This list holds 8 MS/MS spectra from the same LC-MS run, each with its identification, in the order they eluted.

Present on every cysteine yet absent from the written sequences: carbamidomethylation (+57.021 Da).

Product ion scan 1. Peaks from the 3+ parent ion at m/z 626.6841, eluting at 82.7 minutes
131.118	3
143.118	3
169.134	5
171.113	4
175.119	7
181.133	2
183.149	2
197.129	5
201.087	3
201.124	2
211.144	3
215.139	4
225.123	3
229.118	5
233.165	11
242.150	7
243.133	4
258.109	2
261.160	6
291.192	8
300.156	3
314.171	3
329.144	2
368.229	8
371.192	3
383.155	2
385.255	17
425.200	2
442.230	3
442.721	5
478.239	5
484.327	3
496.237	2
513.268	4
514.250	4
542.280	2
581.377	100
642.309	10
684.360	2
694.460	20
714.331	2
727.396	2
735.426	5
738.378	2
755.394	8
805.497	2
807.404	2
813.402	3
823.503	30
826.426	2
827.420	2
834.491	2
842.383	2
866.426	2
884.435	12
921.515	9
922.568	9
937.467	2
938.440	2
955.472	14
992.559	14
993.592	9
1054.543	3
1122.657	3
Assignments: y5+ 581.377, y7+ 823.503, y6+ 694.460, y3+ 385.255, b9+ 955.472, b8+ 884.435, b6+ 642.309, y8+ 922.568, y3-NH3+ 368.229, y5++ 291.192, b7+ 755.394, y1+ 175.119, b2+ 242.150, internal-PV-CO 169.134, internal-PV 197.129, internal-VE 229.118, internal-EL 243.133, b5+ 513.268, internal-EL-CO 215.139, internal-AV 171.113, internal-EA 201.087, b10+ 1054.543, b2-NH3+ 225.123, internal-AV-CO 143.118, internal-EAV 300.156, y4+ 484.327, b3+ 371.192, internal-AEL 314.171, y10+ 1122.657, internal-LP 211.144, b4+ 442.230, y7-H2O+ 805.497, a7+ 727.396, internal-VE-CO 201.124, b9-H2O+ 937.467, internal-LP-CO 183.149, b8-H2O+ 866.426, internal-QEA 329.144, internal-QE 258.109, b4-NH3+ 425.200, b9-NH3+ 938.440, b5-NH3+ 496.237
What it could be:
1) LQEAAELEAVELPVPIR with an M+1 precursor (fairly high, 90%)
PTMs: none | Organism: Homo sapiens

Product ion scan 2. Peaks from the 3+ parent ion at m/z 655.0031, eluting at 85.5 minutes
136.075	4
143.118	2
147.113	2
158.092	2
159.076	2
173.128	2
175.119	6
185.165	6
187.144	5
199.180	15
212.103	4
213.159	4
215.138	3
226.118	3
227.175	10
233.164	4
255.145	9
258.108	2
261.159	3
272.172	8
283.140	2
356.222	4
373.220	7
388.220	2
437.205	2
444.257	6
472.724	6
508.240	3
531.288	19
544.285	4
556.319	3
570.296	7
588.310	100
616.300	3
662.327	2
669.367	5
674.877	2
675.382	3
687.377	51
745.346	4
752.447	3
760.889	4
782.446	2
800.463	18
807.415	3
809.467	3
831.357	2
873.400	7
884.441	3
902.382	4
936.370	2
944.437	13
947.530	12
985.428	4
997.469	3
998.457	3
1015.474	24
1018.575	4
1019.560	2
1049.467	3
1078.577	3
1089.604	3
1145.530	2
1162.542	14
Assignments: y6+ 588.310, y7+ 687.377, b9+ 1015.474, y5+ 531.288, y8+ 800.463, a2+ 199.180, b10+ 1162.542, b8+ 944.437, y9+ 947.530, b2+ 227.175, y2-NH3+ 255.145, y2+ 272.172, y3+ 373.220, b7+ 873.400, y6-H2O+ 570.296, y4+ 444.257, internal-LV-CO 185.165, y1+ 175.119, y7-H2O+ 669.367, internal-FL-CO 233.164, b6+ 745.346, internal-LV 213.159, y10+ 1018.575, b9-NH3+ 998.457, internal-FL 261.159, y11+ 1089.604, b9-H2O+ 997.469, b5+ 616.300, internal-EQ 258.108, y8-H2O+ 782.446, internal-SA 159.076, y1-NH3+ 158.092
What it could be:
1) LLEMEEQAAFLVGSATPR with an M+1 precursor (fairly high, 90%)
PTMs: none | Organism: Homo sapiens

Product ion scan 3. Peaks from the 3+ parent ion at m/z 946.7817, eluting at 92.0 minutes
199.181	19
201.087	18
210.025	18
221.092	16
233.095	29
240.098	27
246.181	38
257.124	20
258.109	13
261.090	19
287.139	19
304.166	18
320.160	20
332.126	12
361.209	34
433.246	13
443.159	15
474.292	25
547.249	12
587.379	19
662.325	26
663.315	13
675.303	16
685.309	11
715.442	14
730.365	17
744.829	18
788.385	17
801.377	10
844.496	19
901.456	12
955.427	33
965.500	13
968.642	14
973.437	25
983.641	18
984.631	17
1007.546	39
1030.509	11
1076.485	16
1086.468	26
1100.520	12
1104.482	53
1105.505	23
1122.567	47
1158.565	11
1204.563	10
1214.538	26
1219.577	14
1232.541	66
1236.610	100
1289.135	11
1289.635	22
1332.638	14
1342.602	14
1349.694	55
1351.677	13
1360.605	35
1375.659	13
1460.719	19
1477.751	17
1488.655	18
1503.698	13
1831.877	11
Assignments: y10+ 1236.610, b10+ 1232.541, y11+ 1349.694, b9+ 1104.482, y9+ 1122.567, y8+ 1007.546, y2+ 246.181, b11+ 1360.605, y3+ 361.209, b8-H2O+ 955.427, a2+ 233.095, internal-EQ-H2O 240.098, b10-H2O+ 1214.538, b9-H2O+ 1086.468, b8+ 973.437, y4+ 474.292, y21++ 13C 1289.635, internal-QQ 257.124, y12-NH3+ 1460.719, y5+ 587.379, b2+ 261.090, b12++ 744.829, b12+ 1488.655, internal-AE 201.087, y12+ 1477.751, a9+ 1076.485, b4-H2O+ 443.159, y6+ 715.442, y10-NH3+ 1219.577, internal-EQ 258.109, b3+ 332.126, y21++ 1289.135, b13++ 801.377
What it could be:
1) EMAEIRDQMQQQLNDYEQLLDVK with an M+1 precursor (fairly high, 90%)
PTMs: none | Organism: Homo sapiens

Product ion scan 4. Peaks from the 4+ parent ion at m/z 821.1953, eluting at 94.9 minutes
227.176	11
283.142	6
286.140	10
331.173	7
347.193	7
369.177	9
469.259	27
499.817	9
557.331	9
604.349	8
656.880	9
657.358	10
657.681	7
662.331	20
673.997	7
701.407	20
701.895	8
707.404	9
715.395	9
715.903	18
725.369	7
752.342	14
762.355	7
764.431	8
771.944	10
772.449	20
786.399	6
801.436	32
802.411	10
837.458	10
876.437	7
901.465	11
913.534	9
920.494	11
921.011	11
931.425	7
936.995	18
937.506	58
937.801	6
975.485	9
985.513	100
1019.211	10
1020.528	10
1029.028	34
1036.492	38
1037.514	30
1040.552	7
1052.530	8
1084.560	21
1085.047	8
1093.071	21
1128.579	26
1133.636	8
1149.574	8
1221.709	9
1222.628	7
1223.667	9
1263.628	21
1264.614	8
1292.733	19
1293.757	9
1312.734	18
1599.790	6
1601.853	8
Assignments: y18++ 985.513, b18-NH3++ 937.506, y9+ 1036.492, y19++ 1029.028, y14++ 801.436, y21++ 1128.579, y20++ 1093.071, y20-NH3++ 1084.560, y11+ 1263.628, y17++ 936.995, b12+ 1312.734, y6+ 752.342, internal-IL 227.176, y16++ 901.465, y19-NH3++ 1020.528, y18+++ 657.358, internal-PAAE 369.177, b12++ 656.880, b5+ 557.331, b8+ 913.534, y14+ 1601.853, b11-H2O++ 604.349, y10+ 1149.574, y3+ 347.193
What it could be:
1) KVSEIKDILAQSPAAEPLKNIGNLFEEAEK (fairly high, 90%)
PTMs: none | Organism: Homo sapiens

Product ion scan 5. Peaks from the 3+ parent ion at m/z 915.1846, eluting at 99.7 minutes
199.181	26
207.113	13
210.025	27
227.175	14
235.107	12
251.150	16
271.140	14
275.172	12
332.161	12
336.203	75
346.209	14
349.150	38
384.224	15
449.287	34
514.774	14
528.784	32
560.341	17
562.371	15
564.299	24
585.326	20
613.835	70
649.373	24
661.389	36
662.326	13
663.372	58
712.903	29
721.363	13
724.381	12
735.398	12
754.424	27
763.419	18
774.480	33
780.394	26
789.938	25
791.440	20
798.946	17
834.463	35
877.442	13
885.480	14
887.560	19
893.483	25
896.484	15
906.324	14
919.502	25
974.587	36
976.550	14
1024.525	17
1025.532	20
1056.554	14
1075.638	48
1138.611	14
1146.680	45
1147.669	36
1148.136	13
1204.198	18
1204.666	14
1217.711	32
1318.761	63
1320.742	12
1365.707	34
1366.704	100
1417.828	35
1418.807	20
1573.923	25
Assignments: b3+ 336.203, b11++ 613.835, y13+ 1318.761, b12++ 663.372, y10+ 1075.638, y11+ 1146.680, y9+ 974.587, y6+ 661.389, b16++ 834.463, y14+ 1417.828, b4+ 449.287, y7+ 774.480, b9++ 528.784, y12+ 1217.711, b13++ 712.903, b14-H2O++ 754.424, internal-LL-CO 199.181, b8+ 919.502, y16+ 1573.923, b15-H2O++ 789.938, b10++ 585.326, b7+ 791.440, y8+ 887.560, b14++ 763.419, y23++ 1204.198, y5+ 560.341, b15++ 798.946, internal-HL 251.150, b5+ 562.371, y3+ 346.209, y19++ 976.550, b9+ 1056.554, internal-LL 227.175, y2+ 275.172
What it could be:
1) VVHLLNDQHLGVVTAATSLITTLAQK with an M+1 precursor (fairly high, 90%)
PTMs: none | Organism: Homo sapiens

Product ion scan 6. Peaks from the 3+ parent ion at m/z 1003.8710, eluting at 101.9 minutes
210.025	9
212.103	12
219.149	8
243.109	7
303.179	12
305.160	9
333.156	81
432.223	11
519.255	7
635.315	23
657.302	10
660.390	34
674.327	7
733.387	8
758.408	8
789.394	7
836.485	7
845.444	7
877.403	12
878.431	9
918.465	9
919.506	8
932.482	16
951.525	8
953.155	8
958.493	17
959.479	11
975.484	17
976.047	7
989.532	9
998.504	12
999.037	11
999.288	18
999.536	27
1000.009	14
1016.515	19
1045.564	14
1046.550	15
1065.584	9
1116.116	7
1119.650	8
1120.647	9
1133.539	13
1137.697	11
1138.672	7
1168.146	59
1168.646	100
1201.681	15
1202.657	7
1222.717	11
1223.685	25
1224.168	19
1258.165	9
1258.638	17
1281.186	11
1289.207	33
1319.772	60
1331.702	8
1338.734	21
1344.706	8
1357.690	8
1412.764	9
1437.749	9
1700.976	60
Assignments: y21++ 13C 1168.646, b3+ 333.156, y11+ 1319.772, y15+ 1700.976, y21++ 1168.146, y11++ 660.390, y23++ 1289.207, internal-PTADLH 635.315, y24++ 1338.734, b4+ 432.223, y10+ 1222.717, b6-NH3+ 657.302, a3+ 305.160, b6+ 674.327
What it could be:
1) NAFVNQPTADLHPNGLPPSYTIILLFR with an M+1 precursor (fairly high, 90%)
PTMs: none | Organism: Homo sapiens

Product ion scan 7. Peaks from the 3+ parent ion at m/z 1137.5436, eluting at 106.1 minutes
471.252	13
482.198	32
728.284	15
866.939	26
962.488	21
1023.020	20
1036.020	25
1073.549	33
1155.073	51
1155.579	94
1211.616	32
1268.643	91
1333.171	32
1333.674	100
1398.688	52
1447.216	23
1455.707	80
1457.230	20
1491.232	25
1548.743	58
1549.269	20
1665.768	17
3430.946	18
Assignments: y24++ 13C 1333.674, y21++ 13C 1155.579, y23++ 1268.643, y26++ 1455.707, y25++ 1398.688, y21++ 1155.073, y20++ 1073.549, y22++ 1211.616, b5-H2O+ 482.198, y24++ 1333.171, y16++ 866.939, y27++ 1491.232, y26-NH3++ 1447.216, y9+ 962.488, y19++ 1023.020
What it could be:
1) EGQNANMENLYTALQSIDRGEIVNMLEGSGR with an M+1 precursor (fairly high, 90%)
PTMs: none | Organism: Homo sapiens

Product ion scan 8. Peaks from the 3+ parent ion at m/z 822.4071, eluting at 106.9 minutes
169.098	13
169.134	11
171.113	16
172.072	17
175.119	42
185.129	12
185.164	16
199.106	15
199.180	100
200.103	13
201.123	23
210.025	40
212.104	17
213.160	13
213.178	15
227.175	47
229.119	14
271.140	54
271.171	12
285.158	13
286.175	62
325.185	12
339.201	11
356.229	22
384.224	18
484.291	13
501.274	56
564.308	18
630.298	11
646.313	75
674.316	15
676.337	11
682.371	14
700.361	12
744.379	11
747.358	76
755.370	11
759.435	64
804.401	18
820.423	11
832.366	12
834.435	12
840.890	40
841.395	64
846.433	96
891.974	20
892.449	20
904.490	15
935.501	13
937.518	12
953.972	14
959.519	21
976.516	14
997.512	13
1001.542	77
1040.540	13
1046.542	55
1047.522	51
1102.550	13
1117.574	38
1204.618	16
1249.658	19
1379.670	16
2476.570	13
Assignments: y8+ 846.433, y7+ 747.358, y6+ 646.313, y10+ 1046.542, b3+ 271.140, y1+ 175.119, y11+ 1117.574, y9+ 959.519, b2+ 200.103, b6+ 630.298
What it could be:
1) QAADMILLDDNFASIVTGVEEGR with an M+1 precursor (fairly high, 90%)
PTMs: none

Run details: The origin of the sample is Homo sapiens. The sample: material: lung tissue; clinical group: adjacent non-malignant lung tissue; method: nanoLC-MS/MS, Q Exactive Plus, data-dependent, label-free. Digestion was done with trypsin. Peptides were fragmented with HCD.